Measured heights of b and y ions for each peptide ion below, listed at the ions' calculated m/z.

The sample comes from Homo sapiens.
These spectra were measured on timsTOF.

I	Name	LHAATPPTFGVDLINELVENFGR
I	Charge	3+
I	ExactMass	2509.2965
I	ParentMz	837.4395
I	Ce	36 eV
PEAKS
493.252/676 [y4] 494.272/761 [b5] 595.812/999 [y10++] 660.851/515 [b13++] 721.363/577 [y6] 789.425/530 [b8] 834.447/377 [y7] 895.478/500 [b17++] 963.489/338 [y8] 993.515/307 [b10]
1077.532/799 [y9] 1140.089/430 [b21++] 1190.616/277 [y10]

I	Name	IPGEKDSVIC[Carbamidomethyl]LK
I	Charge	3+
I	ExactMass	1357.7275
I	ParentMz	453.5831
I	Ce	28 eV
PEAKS
211.144/477 [b2] 364.185/673 [b7++] 420.228/391 [y3] 481.771/577 [y8++] 533.312/793 [y4] 574.803/656 [y10++] 623.329/999 [y11++] 632.380/553 [y5] 640.330/247 [b6] 719.412/367 [y6]
727.362/275 [b7] 826.430/240 [b8] 834.439/659 [y7] 962.534/134 [y8] 1091.577/192 [y9] 1148.598/110 [y10]

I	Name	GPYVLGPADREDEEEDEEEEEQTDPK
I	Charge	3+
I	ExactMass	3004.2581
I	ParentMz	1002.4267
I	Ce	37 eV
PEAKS
244.166/968 [y2] 359.193/844 [y3] 417.213/496 [b4] 530.297/720 [b5] 587.319/318 [b6] 717.341/356 [y6] 755.409/666 [b8] 764.849/999 [b14++] 829.371/937 [b15++] 846.384/287 [y7]
886.884/534 [b16++] 975.427/209 [y8] 1015.927/666 [b18++] 1080.448/480 [b19++] 1144.969/775 [b20++] 1209.491/426 [b21++] 1209.981/736 [y20++] 1233.512/372 [y10] 1238.491/713 [y21++] 1295.033/813 [y22++]
1348.539/418 [y11] 1381.557/782 [b24++] 1474.626/232 [y25++]

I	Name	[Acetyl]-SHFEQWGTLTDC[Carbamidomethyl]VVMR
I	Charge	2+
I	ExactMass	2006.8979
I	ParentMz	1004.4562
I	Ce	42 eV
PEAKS
267.109/484 [b2] 306.159/999 [y2] 405.228/377 [y3] 414.177/500 [b3] 543.220/492 [b4] 664.327/254 [y5] 671.278/207 [b5] 779.354/500 [y6] 857.358/853 [b6] 880.402/577 [y7]
914.379/484 [b7] 993.486/676 [y8] 1015.427/269 [b8] 1094.533/461 [y9] 1128.511/515 [b9] 1151.555/522 [y10] 1229.559/530 [b10] 1337.634/254 [y11] 1465.693/415 [y12] 1594.735/430 [y13]

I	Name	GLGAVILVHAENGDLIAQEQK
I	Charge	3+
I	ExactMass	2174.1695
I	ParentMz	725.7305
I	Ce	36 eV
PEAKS
228.134/339 [b3] 275.171/236 [y2] 299.171/395 [b4] 358.701/411 [y6++] 398.240/398 [b5] 404.214/232 [y3] 511.324/305 [b6] 532.273/249 [y4] 558.288/355 [y10++] 603.310/242 [y5]
624.408/388 [b7] 673.857/388 [b14++] 716.394/279 [y6] 723.476/212 [b8] 726.857/999 [y13++] 776.392/365 [y14++] 829.478/219 [y7] 832.934/226 [y15++] 889.476/541 [y16++] 939.010/232 [y17++]
944.505/163 [y8] 974.529/680 [y18++] 1001.526/266 [y9] 1003.039/879 [y19++] 1060.615/259 [b11] 1115.569/242 [y10] 1244.612/259 [y11] 1315.649/206 [y12] 1346.706/335 [b14] 1452.708/123 [y13]

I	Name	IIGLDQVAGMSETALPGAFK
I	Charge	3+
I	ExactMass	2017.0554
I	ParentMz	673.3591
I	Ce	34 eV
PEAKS
227.175/212 [b2] 284.197/100 [b3] 294.181/169 [y2] 365.218/242 [y3] 397.281/210 [b4] 422.240/212 [y4] 512.308/101 [b5] 519.293/999 [y5] 632.377/319 [y6] 640.366/252 [b6]
703.414/278 [y7] 739.435/98 [b7] 804.461/269 [y8] 810.472/192 [b8] 867.493/71 [b9] 867.940/141 [y17++] 933.504/113 [y9] 998.534/90 [b10] 1020.536/190 [y10] 1085.566/66 [b11]
1151.577/161 [y11] 1208.598/66 [y12] 1214.609/128 [b12] 1279.635/66 [y13]

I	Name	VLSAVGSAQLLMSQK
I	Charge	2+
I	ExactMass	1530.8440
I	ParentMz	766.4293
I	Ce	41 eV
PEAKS
362.203/216 [y3] 371.229/271 [b4] 493.244/376 [y4] 527.319/339 [b6] 606.328/999 [y5] 719.412/660 [y6] 847.471/524 [y7] 1005.540/308 [y9] 1062.561/660 [y10] 1161.630/284 [y11]
1232.667/271 [y12] 1319.699/413 [y13]

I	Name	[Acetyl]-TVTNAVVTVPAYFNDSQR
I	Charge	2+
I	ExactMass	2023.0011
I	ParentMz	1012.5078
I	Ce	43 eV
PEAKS
243.134/66 [b2] 303.178/206 [y2] 344.182/259 [b3] 390.210/106 [y3] 458.225/175 [b4] 505.237/131 [y4] 529.262/246 [b5] 619.279/171 [y5] 628.330/268 [b6] 727.398/348 [b7]
766.348/126 [y6] 828.446/82 [b8] 927.515/221 [b9] 929.411/255 [y7] 1000.448/109 [y8] 1097.501/999 [y9] 1196.569/259 [y10] 1258.668/237 [b12] 1297.617/91 [y11] 1396.686/235 [y12]
1495.754/131 [y13] 1566.791/71 [y14]

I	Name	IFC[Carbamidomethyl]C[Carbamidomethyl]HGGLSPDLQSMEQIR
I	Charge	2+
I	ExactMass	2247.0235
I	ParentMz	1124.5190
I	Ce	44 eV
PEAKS
288.203/835 [y2] 718.280/753 [b5] 763.377/684 [y6] 775.301/616 [b6] 945.407/424 [b8] 1004.519/999 [y8] 1032.439/684 [b9] 1216.599/397 [y10]